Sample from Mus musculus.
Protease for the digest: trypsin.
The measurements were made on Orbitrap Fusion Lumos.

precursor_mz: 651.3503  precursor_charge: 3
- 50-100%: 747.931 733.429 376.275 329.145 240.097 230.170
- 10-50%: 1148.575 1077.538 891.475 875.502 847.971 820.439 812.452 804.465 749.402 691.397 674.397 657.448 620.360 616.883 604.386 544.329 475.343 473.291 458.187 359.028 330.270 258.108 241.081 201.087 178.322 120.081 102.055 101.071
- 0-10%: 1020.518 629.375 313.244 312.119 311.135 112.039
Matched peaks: 376.275 [y1 +K[+229.1629]], 475.343 [y2 +V], 604.386 [y3 +E], 733.429 [y4 +E], 804.465 [y5 +A], 875.502 [y6 +A], 616.883 [y7²⁺ +K[+229.1629]], 674.397 [y8²⁺ +D], 747.931 [y9²⁺ +F], 812.452 [y10²⁺ +E], 847.971 [y11²⁺ +A], 258.108 [b2 +[+42.0106]-SQ], 329.145 [b3 +A], 458.187 [b4 +E], 1077.538 [b7 +FDK[+229.1629]], 1148.575 [b8 +A], 240.097 [b2-H2O], 241.081 [b2-NH3], 311.135 [b3-H2O], 312.119 [b3-NH3], 102.055 [a1], 201.087 [AE internal], 473.291 [DK[+229.1629] internal], 544.329 [DK[+229.1629]A internal], 620.360 [FDK[+229.1629] internal], 691.397 [FDK[+229.1629]A internal], 749.402 [EFDK[+229.1629] internal], 101.071 [imm Q], 120.081 [imm F], 230.170 [whole tag]
Suggested sequence: [+42.0106]-SQAEFDK[+229.1629]AAEEVK[+229.1629]
Probability: 0.99
Theoretical neutral mass: 1951.0304 Da
Matched intensity: 86%
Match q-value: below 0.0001
Observed mass: 1951.029 Da